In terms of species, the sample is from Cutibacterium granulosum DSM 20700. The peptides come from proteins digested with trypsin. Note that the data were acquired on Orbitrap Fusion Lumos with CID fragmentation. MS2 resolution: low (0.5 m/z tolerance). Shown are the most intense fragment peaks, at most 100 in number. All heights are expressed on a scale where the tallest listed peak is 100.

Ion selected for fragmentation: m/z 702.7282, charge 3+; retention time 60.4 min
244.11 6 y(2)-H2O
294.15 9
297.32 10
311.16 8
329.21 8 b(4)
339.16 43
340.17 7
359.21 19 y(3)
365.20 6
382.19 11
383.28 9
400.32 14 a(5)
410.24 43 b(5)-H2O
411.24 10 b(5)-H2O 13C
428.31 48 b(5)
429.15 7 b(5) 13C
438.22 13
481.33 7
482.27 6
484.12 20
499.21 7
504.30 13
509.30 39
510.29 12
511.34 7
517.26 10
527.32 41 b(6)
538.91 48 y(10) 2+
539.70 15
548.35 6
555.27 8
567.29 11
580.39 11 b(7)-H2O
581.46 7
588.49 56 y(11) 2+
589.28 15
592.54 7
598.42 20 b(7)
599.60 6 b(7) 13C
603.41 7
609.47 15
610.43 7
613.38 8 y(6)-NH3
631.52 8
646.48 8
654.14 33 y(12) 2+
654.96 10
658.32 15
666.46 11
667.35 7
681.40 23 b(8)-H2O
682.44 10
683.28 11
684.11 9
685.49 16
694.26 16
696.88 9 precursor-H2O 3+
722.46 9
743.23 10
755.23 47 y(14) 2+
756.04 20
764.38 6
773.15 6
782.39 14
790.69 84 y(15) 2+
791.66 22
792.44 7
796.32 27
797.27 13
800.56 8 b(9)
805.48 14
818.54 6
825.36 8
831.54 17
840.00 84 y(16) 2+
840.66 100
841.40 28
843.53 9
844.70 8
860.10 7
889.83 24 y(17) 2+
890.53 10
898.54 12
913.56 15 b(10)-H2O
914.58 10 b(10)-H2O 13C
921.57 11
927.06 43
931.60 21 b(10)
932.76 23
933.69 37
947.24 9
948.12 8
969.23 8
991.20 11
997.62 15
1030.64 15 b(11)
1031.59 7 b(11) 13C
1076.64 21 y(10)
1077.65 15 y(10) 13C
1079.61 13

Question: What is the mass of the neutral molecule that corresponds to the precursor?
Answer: The neutral mass is 2105.163 Da, from (m/z − 1.00728) × 3.

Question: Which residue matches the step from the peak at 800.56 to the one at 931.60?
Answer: The peaks are 131.04 apart, matching methionine (M) with residue mass 131.04.

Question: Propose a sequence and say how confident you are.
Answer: LGASVVATTMVPHVIASIPDK (99%)

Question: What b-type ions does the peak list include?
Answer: b4, b5, b6, b7, b9, b10 and b11.

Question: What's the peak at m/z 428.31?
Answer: m/z 428.31: b(5), the first 5 residues (LGASV), charge 1+.

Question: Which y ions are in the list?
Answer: y3, y10, y11, y12, y14, y15, y16 and y17.